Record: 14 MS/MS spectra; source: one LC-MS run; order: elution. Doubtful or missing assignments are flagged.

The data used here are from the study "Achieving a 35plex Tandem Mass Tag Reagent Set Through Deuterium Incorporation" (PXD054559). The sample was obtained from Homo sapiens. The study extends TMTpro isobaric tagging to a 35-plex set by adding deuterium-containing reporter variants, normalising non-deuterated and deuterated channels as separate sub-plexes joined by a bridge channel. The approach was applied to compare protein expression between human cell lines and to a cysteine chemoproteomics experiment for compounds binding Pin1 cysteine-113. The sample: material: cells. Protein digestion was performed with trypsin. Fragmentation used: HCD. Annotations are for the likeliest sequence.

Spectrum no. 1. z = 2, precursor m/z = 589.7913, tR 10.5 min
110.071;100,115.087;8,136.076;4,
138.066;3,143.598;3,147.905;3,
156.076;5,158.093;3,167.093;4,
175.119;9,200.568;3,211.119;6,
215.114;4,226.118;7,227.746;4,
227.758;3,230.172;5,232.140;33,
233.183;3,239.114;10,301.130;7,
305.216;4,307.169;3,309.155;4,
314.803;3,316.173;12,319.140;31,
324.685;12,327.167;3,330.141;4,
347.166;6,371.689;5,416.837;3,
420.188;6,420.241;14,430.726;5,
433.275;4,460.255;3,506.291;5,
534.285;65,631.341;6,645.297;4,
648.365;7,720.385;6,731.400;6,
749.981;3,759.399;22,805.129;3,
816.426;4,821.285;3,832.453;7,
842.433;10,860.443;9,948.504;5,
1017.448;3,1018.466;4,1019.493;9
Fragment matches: [(319.140, "y2"), (420.188, "y3"), (645.297, "y5"), (420.241, "b1"), (534.285, "b2"), (631.341, "b3"), (759.399, "b4"), (860.443, "b5"), (301.130, "y2-H2O"), (842.433, "b5-H2O"), (506.291, "a2"), (731.400, "a4"), (832.453, "a5"), (211.119, "int(TH-CO)"), (226.118, "int(PQ)"), (239.114, "int(TH)"), (309.155, "int(PQT-H2O)"), (327.167, "int(PQT)"), (110.071, "imm H"), (136.076, "imm Y"), (305.216, "whole tag")]
Proposed peptides:
1. [TMTpro]-DNPQTHY (confidence 0.95)
Formula: C45[13C]7H76N12[15N]2O17
Error: -0.7 ppm
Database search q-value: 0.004
Peptide ends: one end was not made by the enzyme
Residues the ladder does not order: H6-Y7

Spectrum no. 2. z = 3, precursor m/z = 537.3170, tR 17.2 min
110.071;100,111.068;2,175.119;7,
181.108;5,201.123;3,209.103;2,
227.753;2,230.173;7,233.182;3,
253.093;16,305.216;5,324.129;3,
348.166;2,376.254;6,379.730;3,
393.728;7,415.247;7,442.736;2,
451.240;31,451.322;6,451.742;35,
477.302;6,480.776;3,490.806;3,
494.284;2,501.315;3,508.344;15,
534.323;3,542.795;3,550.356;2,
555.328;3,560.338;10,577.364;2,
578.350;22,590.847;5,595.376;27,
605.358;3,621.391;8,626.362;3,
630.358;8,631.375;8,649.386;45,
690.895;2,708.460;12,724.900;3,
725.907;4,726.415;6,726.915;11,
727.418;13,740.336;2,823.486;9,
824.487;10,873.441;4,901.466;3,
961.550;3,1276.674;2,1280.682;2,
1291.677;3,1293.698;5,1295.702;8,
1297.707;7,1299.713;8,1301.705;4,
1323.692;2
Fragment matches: [(451.322, "y1"), (508.344, "y2"), (595.376, "y3"), (708.460, "y4"), (823.486, "y5"), (480.776, "y6++"), (376.254, "b1"), (477.302, "b2"), (578.350, "b3"), (649.386, "b4"), (393.728, "b5++"), (901.466, "b6"), (451.240, "b6++"), (577.364, "y3-H2O"), (560.338, "b3-H2O"), (631.375, "b4-H2O"), (550.356, "a3"), (621.391, "a4"), (181.108, "int(AH-CO)"), (201.123, "int(LS)"), (209.103, "int(AH)"), (253.093, "int(HD)"), (324.129, "int(AHD)"), (110.071, "imm H"), (305.216, "whole tag"), (451.742, "b6++ 13C"), (824.487, "y5 13C")]
Proposed peptides:
1. [TMTpro]-ATTAHDLSGK[TMTpro] as its M+1 isotope (confidence 0.90)
Formula: C57[13C]14H119N15[15N]4O22
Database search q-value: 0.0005
Residues the ladder does not order: none

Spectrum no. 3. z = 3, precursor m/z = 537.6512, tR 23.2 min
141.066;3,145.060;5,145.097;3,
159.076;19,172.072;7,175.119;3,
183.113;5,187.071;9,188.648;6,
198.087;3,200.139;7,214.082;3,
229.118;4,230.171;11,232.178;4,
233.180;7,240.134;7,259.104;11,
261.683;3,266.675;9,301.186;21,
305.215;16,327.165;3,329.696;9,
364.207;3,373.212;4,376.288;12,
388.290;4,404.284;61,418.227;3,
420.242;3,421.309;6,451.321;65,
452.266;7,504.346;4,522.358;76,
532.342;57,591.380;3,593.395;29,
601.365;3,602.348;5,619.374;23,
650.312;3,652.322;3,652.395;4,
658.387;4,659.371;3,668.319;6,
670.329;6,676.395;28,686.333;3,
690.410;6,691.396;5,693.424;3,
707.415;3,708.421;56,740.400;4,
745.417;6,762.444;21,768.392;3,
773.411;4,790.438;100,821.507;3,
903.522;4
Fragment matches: [(451.321, "y1"), (522.358, "y2"), (261.683, "y2++"), (593.395, "y3"), (708.421, "y4"), (821.507, "y5"), (404.284, "b1"), (532.342, "b2"), (619.374, "b3"), (676.395, "b4"), (790.438, "b5"), (903.522, "b6"), (690.410, "y4-H2O"), (691.396, "y4-NH3"), (601.365, "b3-H2O"), (602.348, "b3-NH3"), (658.387, "b4-H2O"), (659.371, "b4-NH3"), (773.411, "b5-NH3"), (376.288, "a1"), (504.346, "a2"), (591.380, "a3"), (762.444, "a5"), (145.060, "int(SG)"), (159.076, "int(N[Deamidated]A-CO)"), (172.072, "int(GN)"), (187.071, "int(N[Deamidated]A)"), (229.118, "int(IN[Deamidated])"), (259.104, "int(SGN)"), (305.215, "whole tag")]
Proposed peptides:
1. [TMTpro]-VQSGNIN[Deamidated]AAK[TMTpro] (confidence 0.99)
Formula: C57[13C]14H121N15[15N]4O22
Error: +2.0 ppm
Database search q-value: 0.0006
Residues the ladder does not order: none

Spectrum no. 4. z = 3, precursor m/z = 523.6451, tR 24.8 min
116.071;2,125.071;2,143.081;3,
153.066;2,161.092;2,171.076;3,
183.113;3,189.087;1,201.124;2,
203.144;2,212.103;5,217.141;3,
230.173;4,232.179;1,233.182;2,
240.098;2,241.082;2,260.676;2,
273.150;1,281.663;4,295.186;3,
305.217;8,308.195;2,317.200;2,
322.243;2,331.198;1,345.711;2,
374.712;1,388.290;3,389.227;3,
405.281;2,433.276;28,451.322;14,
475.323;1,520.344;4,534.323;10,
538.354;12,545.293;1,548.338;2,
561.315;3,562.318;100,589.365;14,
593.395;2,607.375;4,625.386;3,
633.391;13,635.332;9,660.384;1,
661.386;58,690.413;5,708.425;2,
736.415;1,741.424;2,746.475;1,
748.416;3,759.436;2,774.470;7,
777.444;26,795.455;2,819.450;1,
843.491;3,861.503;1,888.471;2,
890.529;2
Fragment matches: no assignments
Proposed peptides: no peptide assigned

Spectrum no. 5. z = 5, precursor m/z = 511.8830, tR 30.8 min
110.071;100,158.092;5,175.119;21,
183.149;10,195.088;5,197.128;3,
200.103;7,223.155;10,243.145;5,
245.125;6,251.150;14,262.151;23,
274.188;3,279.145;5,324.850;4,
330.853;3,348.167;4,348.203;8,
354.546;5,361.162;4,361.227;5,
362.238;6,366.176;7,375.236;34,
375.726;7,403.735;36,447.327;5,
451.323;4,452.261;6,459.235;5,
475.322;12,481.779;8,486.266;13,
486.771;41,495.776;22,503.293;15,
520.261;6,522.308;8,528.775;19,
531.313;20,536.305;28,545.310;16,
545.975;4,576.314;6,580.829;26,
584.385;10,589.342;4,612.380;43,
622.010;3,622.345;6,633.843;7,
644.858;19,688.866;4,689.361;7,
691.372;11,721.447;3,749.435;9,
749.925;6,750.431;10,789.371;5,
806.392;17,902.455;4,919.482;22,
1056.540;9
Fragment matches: [(175.119, "y1"), (262.151, "y2"), (375.236, "y3"), (503.293, "y4"), (691.372, "y6"), (806.392, "y7"), (919.482, "y8"), (1056.540, "y9"), (528.775, "y9++"), (633.843, "y11++"), (362.238, "b1"), (475.322, "b2"), (612.380, "b3"), (749.435, "b4"), (403.735, "b5++"), (452.261, "b6++"), (495.776, "b7++"), (330.853, "b7+++"), (545.310, "b8++"), (580.829, "b9++"), (644.858, "b10++"), (749.925, "b12++"), (545.975, "b13+++"), (622.010, "b15+++"), (158.092, "y1-NH3"), (245.125, "y2-NH3"), (486.266, "y4-NH3"), (243.145, "y4-H2O++"), (789.371, "y7-NH3"), (902.455, "y8-NH3"), (520.261, "y9-NH3++"), (576.314, "y10-H2O++"), (688.866, "y12-H2O++"), (689.361, "y12-NH3++"), (486.771, "b7-H2O++"), (536.305, "b8-H2O++"), (447.327, "a2"), (584.385, "a3"), (721.447, "a4"), (195.088, "int(HG)"), (200.103, "int(AQ)"), (223.155, "int(IH-CO)"), (251.150, "int(IH)"), (348.203, "int(PIH)"), (366.176, "int(HLD)"), (110.071, "imm H"), (622.345, "b15+++ 13C"), (750.431, "b12++ 13C")]
Proposed peptides:
1. [TMTpro]-GIHHGPSVAQPIHLDSTQLSR as its M+1 isotope (confidence 0.99)
Formula: C105[13C]7H181N33[15N]2O33
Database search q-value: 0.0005
Residues the ladder does not order: P11-I12, S16-T17

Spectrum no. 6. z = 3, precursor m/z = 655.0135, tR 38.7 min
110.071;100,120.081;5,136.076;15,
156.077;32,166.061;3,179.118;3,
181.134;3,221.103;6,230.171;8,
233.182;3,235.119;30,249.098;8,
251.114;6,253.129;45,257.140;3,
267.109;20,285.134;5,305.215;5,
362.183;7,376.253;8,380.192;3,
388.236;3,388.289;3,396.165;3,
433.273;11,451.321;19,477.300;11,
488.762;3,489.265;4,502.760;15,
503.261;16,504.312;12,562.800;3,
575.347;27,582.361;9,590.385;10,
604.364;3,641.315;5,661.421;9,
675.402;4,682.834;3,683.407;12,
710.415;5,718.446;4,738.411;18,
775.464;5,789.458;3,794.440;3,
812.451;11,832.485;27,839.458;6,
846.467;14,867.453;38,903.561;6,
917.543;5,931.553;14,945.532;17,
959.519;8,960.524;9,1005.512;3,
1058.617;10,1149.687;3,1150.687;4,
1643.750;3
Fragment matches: [(451.321, "y1"), (582.361, "y2"), (683.407, "y3"), (812.451, "y4"), (959.519, "y5"), (433.273, "b1"), (504.312, "b2"), (575.347, "b3"), (738.411, "b4"), (867.453, "b5"), (502.760, "b6++"), (794.440, "y4-H2O"), (710.415, "a4"), (839.458, "a5"), (249.098, "int(EH-H2O)"), (257.140, "int(HF-CO)"), (267.109, "int(EH)"), (285.134, "int(HF)"), (110.071, "imm H"), (120.081, "imm F"), (136.076, "imm Y"), (305.215, "whole tag"), (503.261, "b6++ 13C"), (960.524, "y5 13C")]
Proposed peptides:
1. [TMTpro]-QAAYEHFETMK[TMTpro] (confidence 0.99)
Formula: C76[13C]14H137N17[15N]4O25S
Error: +1.0 ppm
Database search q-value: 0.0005
Peptide ends: one end was not made by the enzyme
Residues the ladder does not order: none

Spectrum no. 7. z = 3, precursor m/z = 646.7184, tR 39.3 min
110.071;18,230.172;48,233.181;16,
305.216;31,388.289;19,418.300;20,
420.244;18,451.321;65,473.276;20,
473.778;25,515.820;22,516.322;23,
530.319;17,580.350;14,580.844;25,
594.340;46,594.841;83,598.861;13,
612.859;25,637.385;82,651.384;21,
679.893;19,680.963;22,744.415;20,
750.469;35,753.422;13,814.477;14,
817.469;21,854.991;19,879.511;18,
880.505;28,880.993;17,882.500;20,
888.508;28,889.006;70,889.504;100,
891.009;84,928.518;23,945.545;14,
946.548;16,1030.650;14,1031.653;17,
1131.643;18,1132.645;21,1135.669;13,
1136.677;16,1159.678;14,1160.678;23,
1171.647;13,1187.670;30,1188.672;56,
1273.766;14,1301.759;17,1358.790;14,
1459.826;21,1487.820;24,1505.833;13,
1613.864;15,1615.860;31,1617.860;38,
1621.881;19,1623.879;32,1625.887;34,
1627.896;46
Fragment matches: [(451.321, "y1"), (637.385, "y3"), (750.469, "y4"), (879.511, "y5"), (418.300, "b1"), (945.545, "b5"), (473.276, "b5++"), (1187.670, "b7"), (594.340, "b7++"), (814.477, "b4-NH3"), (928.518, "b5-NH3"), (1159.678, "a7"), (305.216, "whole tag"), (473.778, "b5++ 13C"), (594.841, "b7++ 13C"), (946.548, "b5 13C"), (1160.678, "a7 13C"), (1188.672, "b7 13C")]
Proposed peptides:
1. [TMTpro]-LRQENIELGEK[TMTpro] as its M+1 isotope (confidence 0.99)
Formula: C72[13C]14H147N19[15N]4O26
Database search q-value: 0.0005
Residues the ladder does not order: R2-N5, G9-E10

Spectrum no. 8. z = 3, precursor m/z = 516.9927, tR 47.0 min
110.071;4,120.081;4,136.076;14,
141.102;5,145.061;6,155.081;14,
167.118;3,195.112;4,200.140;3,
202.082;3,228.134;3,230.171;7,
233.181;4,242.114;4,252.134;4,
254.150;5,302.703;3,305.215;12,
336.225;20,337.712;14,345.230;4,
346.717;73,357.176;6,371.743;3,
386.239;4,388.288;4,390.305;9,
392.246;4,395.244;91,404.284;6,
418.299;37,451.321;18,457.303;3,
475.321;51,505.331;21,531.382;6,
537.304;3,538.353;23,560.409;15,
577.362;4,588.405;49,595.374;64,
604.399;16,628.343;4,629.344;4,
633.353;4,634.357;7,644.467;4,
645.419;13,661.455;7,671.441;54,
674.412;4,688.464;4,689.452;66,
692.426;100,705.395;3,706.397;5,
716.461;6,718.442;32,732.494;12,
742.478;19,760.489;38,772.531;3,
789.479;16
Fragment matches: [(451.321, "y1"), (538.353, "y2"), (595.374, "y3"), (692.426, "y4"), (346.717, "y4++"), (789.479, "y5"), (395.244, "y5++"), (418.299, "b1"), (475.321, "b2"), (588.405, "b3"), (689.452, "b4"), (760.489, "b5"), (577.362, "y3-H2O"), (674.412, "y4-H2O"), (337.712, "y4-H2O++"), (386.239, "y5-H2O++"), (671.441, "b4-H2O"), (742.478, "b5-H2O"), (390.305, "a1"), (560.409, "a3"), (661.455, "a4"), (732.494, "a5"), (145.061, "int(GS)"), (155.081, "int(PG)"), (167.118, "int(PP-CO)"), (195.112, "int(PP)"), (242.114, "int(PGS)"), (252.134, "int(PPG)"), (305.215, "whole tag")]
Proposed peptides:
1. [TMTpro]-LGLTAPPGSK[TMTpro] (confidence 0.99)
Formula: C58[13C]14H123N13[15N]4O19
Error: +2.0 ppm
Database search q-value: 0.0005
Peptide ends: one end was not made by the enzyme
Residues the ladder does not order: none

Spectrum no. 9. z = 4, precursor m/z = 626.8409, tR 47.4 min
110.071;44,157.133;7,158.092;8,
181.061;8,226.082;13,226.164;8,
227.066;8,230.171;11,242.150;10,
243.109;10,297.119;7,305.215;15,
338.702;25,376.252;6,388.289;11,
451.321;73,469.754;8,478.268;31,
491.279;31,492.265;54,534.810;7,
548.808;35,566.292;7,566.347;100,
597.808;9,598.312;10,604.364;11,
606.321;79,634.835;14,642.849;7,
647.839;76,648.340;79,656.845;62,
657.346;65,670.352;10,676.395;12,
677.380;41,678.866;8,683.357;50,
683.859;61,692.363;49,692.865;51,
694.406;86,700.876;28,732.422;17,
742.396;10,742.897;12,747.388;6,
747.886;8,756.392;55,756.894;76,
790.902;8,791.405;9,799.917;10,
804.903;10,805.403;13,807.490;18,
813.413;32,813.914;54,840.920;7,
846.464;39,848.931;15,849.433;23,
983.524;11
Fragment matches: [(451.321, "y1"), (226.164, "y1++"), (566.347, "y2"), (694.406, "y3"), (807.490, "y4"), (376.252, "b1"), (491.279, "b2"), (604.364, "b3"), (732.422, "b4"), (846.464, "b5"), (983.524, "b6"), (492.265, "b6++"), (548.808, "b7++"), (606.321, "b8++"), (656.845, "b9++"), (692.363, "b10++"), (756.392, "b11++"), (813.413, "b12++"), (848.931, "b13++"), (676.395, "y3-H2O"), (677.380, "y3-NH3"), (338.702, "y3-H2O++"), (597.808, "b8-NH3++"), (647.839, "b9-H2O++"), (683.357, "b10-H2O++"), (747.388, "b11-H2O++"), (747.886, "b11-NH3++"), (804.903, "b12-NH3++"), (242.150, "int(LQ)"), (243.109, "int(QN)"), (110.071, "imm H"), (305.215, "whole tag"), (598.312, "b8-NH3++ 13C"), (648.340, "b9-H2O++ 13C"), (657.346, "b9++ 13C"), (683.859, "b10-H2O++ 13C"), (692.865, "b10++ 13C"), (756.894, "b11++ 13C"), (805.403, "b12-NH3++ 13C"), (813.914, "b12++ 13C"), (849.433, "b13++ 13C")]
Proposed peptides:
1. [TMTpro]-ADLQNHLDTAQNALQDK[TMTpro] as its M+1 isotope (confidence 0.98)
Formula: C94[13C]14H177N27[15N]4O36
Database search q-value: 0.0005
Residues the ladder does not order: none

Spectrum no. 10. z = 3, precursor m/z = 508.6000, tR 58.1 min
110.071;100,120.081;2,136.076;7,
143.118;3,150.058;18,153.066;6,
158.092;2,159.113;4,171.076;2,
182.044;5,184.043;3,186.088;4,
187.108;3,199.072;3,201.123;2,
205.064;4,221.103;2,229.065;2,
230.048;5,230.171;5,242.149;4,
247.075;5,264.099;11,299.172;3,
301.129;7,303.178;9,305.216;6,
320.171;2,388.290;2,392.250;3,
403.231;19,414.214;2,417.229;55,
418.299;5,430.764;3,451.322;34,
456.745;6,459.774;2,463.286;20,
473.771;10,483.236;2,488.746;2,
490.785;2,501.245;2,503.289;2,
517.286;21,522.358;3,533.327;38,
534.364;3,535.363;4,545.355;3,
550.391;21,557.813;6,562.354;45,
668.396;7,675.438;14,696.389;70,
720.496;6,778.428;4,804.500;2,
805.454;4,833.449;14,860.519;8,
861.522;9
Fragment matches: [(150.058, "y1"), (264.099, "y2"), (418.299, "b1"), (533.327, "b2"), (696.389, "b3"), (833.449, "b4"), (417.229, "b4++"), (473.771, "b5++"), (517.286, "b6++"), (247.075, "y2-NH3"), (557.813, "b7-H2O++"), (668.396, "a3"), (805.454, "a4"), (159.113, "int(SV-CO)"), (187.108, "int(SV)"), (201.123, "int(IS)"), (301.129, "int(YH)"), (414.214, "int(YHI)"), (501.245, "int(YHIS)"), (110.071, "imm H"), (136.076, "imm Y"), (305.216, "whole tag")]
Proposed peptides:
1. [TMTpro]-LDYHISVQNM (confidence 0.99)
Formula: C61[13C]7H107N15[15N]2O20S
Error: +0.5 ppm
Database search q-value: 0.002
Peptide ends: one end was not made by the enzyme
Residues the ladder does not order: V7-Q8

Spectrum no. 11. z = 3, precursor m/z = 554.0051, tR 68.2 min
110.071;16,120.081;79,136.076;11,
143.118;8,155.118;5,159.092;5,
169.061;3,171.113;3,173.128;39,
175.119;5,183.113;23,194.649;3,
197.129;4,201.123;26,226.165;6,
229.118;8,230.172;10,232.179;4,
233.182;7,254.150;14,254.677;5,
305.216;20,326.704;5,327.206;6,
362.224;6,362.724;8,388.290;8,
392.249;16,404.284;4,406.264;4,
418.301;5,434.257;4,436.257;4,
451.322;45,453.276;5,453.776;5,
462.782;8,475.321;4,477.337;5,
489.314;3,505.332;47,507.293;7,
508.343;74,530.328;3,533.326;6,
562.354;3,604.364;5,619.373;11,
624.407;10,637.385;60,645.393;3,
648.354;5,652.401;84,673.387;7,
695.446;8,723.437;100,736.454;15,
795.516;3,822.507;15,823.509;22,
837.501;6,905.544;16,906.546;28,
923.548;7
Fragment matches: [(451.322, "y1"), (226.165, "y1++"), (508.343, "y2"), (254.677, "y2++"), (637.385, "y3"), (736.454, "y4"), (837.501, "y5"), (392.249, "b1"), (505.332, "b2"), (652.401, "b3"), (723.437, "b4"), (822.507, "b5"), (923.548, "b6"), (619.373, "y3-H2O"), (905.544, "b6-H2O"), (477.337, "a2"), (624.407, "a3"), (695.446, "a4"), (143.118, "int(AV-CO)"), (171.113, "int(AV)"), (173.128, "int(VT-CO)"), (183.113, "int(VT-H2O)"), (201.123, "int(VT)"), (229.118, "int(VE)"), (120.081, "imm F"), (305.216, "whole tag"), (823.509, "b5 13C"), (906.546, "b6-H2O 13C")]
Proposed peptides:
1. [TMTpro]-SLFAVTVEGK[TMTpro] as its M+1 isotope (confidence 0.99)
Formula: C64[13C]14H129N13[15N]4O21
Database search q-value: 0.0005
Residues the ladder does not order: none

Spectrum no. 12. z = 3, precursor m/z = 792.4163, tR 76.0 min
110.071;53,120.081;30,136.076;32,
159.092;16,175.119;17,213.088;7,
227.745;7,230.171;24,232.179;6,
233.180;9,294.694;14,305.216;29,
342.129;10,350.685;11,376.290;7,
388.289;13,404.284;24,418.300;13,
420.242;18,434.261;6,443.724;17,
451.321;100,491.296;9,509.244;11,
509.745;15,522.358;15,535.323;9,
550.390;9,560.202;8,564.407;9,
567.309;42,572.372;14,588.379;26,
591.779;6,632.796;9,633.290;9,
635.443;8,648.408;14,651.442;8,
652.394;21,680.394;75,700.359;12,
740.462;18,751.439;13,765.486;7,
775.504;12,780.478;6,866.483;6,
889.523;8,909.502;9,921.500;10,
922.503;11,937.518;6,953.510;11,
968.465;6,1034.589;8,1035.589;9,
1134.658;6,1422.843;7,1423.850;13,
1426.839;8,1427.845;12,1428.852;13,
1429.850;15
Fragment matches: [(451.321, "y1"), (564.407, "y2"), (651.442, "y3"), (780.478, "y4"), (434.261, "b1"), (700.359, "b3"), (350.685, "b3++"), (443.724, "b4++"), (509.244, "b5++"), (110.071, "imm H"), (136.076, "imm Y"), (159.092, "imm W"), (305.216, "whole tag"), (509.745, "b5++ 13C")]
Proposed peptides:
1. [TMTpro]-EHEWMYTEALESLK[TMTpro] as its M+1 isotope (confidence 0.99)
Formula: C95[13C]14H166N20[15N]4O32S
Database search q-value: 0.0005
Residues the ladder does not order: H2-E3, Y6-L10

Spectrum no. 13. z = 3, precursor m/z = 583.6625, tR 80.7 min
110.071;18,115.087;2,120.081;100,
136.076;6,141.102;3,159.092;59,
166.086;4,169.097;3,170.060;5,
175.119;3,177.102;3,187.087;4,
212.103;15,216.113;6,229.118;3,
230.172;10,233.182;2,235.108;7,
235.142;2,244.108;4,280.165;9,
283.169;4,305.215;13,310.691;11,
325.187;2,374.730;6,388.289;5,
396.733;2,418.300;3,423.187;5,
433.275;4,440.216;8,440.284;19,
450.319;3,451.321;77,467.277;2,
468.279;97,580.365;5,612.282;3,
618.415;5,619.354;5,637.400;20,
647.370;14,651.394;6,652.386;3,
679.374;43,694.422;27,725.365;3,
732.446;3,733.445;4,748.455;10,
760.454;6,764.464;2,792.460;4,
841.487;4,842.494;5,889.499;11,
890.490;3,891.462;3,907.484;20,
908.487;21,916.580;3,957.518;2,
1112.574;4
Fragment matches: [(451.321, "y1"), (637.400, "y2"), (694.422, "y3"), (841.487, "y4"), (468.279, "b1"), (679.374, "b3"), (792.460, "b4"), (907.484, "b5"), (310.691, "y2-NH3++"), (440.284, "a1"), (764.464, "a4"), (212.103, "int(PN)"), (216.113, "int(GW-CO)"), (229.118, "int(LD)"), (244.108, "int(GW)"), (325.187, "int(PNL)"), (440.216, "int(PNLD)"), (120.081, "imm F"), (136.076, "imm Y"), (159.092, "imm W"), (305.215, "whole tag"), (842.494, "y4 13C"), (908.487, "b5 13C")]
Proposed peptides:
1. [TMTpro]-YPNLDFGWK[TMTpro] as its M+1 isotope (confidence 0.99)
Formula: C72[13C]14H124N14[15N]4O20
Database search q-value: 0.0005
Residues the ladder does not order: P2-N3

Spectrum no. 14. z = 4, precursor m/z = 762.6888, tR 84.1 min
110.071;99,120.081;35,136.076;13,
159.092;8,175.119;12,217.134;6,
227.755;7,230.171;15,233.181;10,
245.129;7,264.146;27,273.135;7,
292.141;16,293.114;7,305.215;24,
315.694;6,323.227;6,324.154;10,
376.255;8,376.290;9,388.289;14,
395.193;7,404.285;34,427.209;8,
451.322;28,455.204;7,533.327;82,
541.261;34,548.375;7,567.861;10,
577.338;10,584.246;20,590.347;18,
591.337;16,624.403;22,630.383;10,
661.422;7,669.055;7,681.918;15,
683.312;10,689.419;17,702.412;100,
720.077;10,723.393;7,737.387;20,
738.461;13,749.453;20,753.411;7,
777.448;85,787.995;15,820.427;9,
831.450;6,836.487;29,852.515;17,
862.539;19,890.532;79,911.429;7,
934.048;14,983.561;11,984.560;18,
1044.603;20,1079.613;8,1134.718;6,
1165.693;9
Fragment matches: [(451.322, "y1"), (702.412, "y4"), (1134.718, "y5"), (567.861, "y5++"), (624.403, "y6++"), (681.918, "y7++"), (738.461, "y8++"), (787.995, "y9++"), (852.515, "y10++"), (934.048, "y11++"), (1079.613, "y14++"), (720.077, "y14+++"), (404.285, "b1"), (533.327, "b2"), (630.383, "b3"), (777.448, "b4"), (890.532, "b5"), (1044.603, "b7"), (591.337, "b8++"), (737.387, "b10++"), (376.290, "a1"), (749.453, "a4"), (862.539, "a5"), (217.134, "int(PF-CO)"), (245.129, "int(PF)"), (292.141, "int(PGH)"), (293.114, "int(YE)"), (455.204, "int(PGHY)"), (584.246, "int(PGHYE)"), (661.422, "int(DLK[TMTpro])"), (683.312, "int(PGHYEV)"), (110.071, "imm H"), (120.081, "imm F"), (136.076, "imm Y"), (305.215, "whole tag")]
Proposed peptides:
1. [TMTpro]-VEPFLPGHYEVLDLK[TMTpro]PN[Ammonia-loss]GK[TMTpro] (confidence 0.70)